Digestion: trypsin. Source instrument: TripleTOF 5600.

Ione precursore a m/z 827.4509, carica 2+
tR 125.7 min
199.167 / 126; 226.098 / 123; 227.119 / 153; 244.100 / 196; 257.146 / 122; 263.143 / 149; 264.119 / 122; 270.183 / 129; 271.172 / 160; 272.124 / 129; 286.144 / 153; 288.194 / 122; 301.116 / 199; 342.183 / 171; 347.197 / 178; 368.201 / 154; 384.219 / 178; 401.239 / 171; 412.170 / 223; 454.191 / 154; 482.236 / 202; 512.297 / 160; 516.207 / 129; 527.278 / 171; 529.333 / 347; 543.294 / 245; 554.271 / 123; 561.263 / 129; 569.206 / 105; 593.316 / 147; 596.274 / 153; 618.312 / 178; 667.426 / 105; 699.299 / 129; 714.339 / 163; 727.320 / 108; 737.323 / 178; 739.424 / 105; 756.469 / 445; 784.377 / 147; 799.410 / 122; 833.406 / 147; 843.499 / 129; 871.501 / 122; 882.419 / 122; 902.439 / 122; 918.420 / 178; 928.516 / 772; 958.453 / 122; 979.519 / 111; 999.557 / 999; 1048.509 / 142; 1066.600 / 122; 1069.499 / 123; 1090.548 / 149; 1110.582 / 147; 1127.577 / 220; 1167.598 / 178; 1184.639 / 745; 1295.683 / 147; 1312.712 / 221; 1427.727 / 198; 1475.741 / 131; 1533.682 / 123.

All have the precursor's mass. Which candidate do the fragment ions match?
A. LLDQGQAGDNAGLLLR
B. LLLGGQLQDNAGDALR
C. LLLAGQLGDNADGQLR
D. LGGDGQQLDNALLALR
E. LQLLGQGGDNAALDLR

Candidate A, LLDQGQAGDNAGLLLR.

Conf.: 99%
Fragment ions: 271.172 (y2-NH3) | 301.116 (internal DQG) | 527.278 (b5) | 756.469 (y7) | 871.501 (y8) | 928.516 (y9) | 999.557 (y10) | 1110.582 (y11-NH3) | 1167.598 (y12-NH3) | 1184.639 (y12) | 1295.683 (y13-NH3) | 1312.712 (y13) | 1427.727 (y14)